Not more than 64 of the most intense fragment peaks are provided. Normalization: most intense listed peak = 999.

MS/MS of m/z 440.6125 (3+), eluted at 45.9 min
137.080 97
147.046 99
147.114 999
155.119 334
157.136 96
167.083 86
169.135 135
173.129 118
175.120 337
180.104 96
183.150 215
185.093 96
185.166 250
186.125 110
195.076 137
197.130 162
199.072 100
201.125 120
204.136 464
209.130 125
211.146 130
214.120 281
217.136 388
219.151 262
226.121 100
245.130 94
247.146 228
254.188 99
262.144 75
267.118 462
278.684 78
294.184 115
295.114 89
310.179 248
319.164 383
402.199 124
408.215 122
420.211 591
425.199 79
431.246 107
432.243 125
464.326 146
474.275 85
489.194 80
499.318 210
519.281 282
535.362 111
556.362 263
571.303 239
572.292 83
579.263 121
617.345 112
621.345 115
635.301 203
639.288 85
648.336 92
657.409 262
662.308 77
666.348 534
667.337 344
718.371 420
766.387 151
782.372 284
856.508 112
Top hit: (+26.02)-KVPIAQTGPVRK, favoured
Explained peaks: y(1) at 147.11; b(1) at 155.12; b(2) at 254.19; y(5)²⁺ at 278.68; b(4) at 464.33; b(5) at 535.36; y(5) at 556.36; y(6) at 657.41; y(8) at 856.51

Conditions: Source species: Bombyx mori. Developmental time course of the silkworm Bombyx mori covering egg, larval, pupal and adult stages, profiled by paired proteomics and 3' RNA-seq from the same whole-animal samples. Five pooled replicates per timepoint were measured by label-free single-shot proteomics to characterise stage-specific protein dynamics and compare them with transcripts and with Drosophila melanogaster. Sample details: material: whole animal; time: egg, freshly laid (white); stage: egg. Protein digestion was performed with trypsin. Acquired on Orbitrap Exploris 480 with HCD.